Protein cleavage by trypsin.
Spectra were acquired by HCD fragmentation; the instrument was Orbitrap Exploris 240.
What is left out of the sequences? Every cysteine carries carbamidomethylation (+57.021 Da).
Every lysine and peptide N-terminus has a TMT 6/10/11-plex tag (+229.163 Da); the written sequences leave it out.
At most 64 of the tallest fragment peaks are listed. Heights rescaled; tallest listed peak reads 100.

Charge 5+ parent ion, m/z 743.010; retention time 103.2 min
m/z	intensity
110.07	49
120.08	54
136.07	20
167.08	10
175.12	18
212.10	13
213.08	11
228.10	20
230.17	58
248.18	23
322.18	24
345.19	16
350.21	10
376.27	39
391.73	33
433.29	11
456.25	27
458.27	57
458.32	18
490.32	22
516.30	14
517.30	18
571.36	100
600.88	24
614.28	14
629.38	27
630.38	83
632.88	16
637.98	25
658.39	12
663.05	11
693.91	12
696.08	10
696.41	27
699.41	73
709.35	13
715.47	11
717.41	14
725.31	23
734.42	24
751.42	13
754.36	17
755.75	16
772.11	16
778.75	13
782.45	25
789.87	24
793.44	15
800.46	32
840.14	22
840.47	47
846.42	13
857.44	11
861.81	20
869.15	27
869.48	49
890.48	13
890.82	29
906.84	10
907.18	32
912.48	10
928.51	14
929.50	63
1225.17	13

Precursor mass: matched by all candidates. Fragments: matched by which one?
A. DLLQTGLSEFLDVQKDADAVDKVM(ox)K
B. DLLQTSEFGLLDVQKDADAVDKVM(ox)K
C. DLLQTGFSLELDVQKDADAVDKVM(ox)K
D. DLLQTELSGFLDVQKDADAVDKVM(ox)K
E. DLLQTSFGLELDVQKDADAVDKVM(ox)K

Choice D (DLLQTELSGFLDVQKDADAVDKVM(ox)K).

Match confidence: 99%
Interpreted peaks: 120.08: imm(F) | 230.17: cleaved tag | 345.19: b1 | 376.27: y1 | 458.27: b2 | 458.32: y4-64^2 | 490.32: y4^2 | 571.36: b3 | 600.88: y7-64^2 | 632.88: y7^2 | 699.41: b4 | 717.41: y13^3 | 755.75: y14^3 | 782.45: b5-18 | 793.44: y15^3 | 800.46: b5 | 890.48: y18^3 | 890.82: y18^3 13C | 912.48: b6-17 | 928.51: precursor^4 | 929.50: b6